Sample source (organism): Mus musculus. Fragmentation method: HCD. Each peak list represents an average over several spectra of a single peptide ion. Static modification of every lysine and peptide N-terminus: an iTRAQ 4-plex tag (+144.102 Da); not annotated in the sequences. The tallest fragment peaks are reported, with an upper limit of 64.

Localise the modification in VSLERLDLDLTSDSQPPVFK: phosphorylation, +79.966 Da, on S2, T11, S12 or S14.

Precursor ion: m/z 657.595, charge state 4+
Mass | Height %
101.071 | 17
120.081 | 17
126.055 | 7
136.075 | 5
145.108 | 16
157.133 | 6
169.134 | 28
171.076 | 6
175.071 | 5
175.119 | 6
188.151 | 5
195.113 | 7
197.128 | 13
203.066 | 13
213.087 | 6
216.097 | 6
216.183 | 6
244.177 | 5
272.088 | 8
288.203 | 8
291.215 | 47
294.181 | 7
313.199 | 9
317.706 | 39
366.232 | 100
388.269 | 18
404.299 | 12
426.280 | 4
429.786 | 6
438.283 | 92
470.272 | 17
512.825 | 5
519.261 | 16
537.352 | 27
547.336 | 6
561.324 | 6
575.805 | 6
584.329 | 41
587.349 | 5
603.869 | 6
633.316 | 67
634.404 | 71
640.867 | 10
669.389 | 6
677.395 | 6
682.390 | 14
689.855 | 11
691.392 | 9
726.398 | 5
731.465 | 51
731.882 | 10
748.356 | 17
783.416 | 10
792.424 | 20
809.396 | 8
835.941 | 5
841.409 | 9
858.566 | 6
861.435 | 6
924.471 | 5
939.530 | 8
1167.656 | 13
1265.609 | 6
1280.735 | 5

Ion evidence (b7^2 at 519.261, b9^2 at 633.316 and b10^2 at 689.855) fits S2, not T11. Agreement with b7^2 at 519.261, b9^2 at 633.316 and b10^2 at 689.855 is found for S2 but not for S12. Evidence: b7^2 at 519.261, b9^2 at 633.316 and b10^2 at 689.855. Fits S2. Does not fit S14. It sits on S2: VS[Phospho]LERLDLDLTSDSQPPVFK.

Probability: 99%
Annotated peaks:
101.071	immonium Q
120.081	immonium F
145.108	intact tag
169.134	int(PV-CO)
175.071	int(SD-CO)
195.113	int(PP)
197.128	int(PV)
203.066	int(SD)
216.097	int(SQ)
216.183	a1
244.177	b1
291.215	y1
294.181	int(PPV)
313.199	b2-H3PO4
317.706	y4^2
366.232	y5^2
426.280	b3-H3PO4
438.283	y2
470.272	b7-H3PO4^2
519.261	b7^2
537.352	y3
575.805	b8^2
584.329	b9-H3PO4^2
633.316	b9^2
634.404	y4
640.867	b10-H3PO4^2
689.855	b10^2
691.392	b11-H3PO4^2
731.465	y5
792.424	b13-H3PO4^2
809.396	b5
835.941	b14-H3PO4^2
841.409	b13^2
939.530	b7-H3PO4
1167.656	b9-H3PO4
1280.735	b10-H3PO4